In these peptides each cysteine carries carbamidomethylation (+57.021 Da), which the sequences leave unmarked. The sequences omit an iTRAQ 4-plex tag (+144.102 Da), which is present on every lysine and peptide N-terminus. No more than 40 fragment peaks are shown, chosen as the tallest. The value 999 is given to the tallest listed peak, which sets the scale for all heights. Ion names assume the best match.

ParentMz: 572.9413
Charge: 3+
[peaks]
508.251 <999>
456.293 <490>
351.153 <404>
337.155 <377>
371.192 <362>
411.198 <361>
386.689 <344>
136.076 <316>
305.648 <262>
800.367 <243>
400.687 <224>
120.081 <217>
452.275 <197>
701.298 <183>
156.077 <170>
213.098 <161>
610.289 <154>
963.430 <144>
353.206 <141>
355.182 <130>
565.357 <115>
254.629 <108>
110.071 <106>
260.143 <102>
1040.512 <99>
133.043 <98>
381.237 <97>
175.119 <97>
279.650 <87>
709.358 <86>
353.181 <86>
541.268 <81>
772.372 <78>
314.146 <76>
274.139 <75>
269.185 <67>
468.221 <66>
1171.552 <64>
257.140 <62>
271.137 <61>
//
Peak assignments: y1+ = 156.077, y2+ = 213.098, y3+ = 314.146, y4+ = 411.198, y5+ = 508.251, y5++ = 254.629, b2+ = 381.237, b3+ = 541.268, b3++ = 271.137, b4+ = 701.298, b4++ = 351.153, b5+ = 800.367, b5++ = 400.687, b6+ = 963.430, b12-H2O++ = 772.372, int PPTG = 353.181, H immonium = 110.071, F immonium = 120.081, C(cam) immonium = 133.043, Y immonium = 136.076
Match: VHCCVYFVPPTGH (0.99)
Modified residues: only the fixed ones
Matched intensity: 55%
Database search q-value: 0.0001
Precursor neutral mass: 1715.802 Da
Cleavage: one end was not made by the enzyme

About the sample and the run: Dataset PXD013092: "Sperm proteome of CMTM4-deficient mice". The material is from Mus musculus. The sample: material: sperm; itraq mix: Cmtm4 knockout and wild type. Protein cleavage by trypsin. Spectra were acquired on Q Exactive.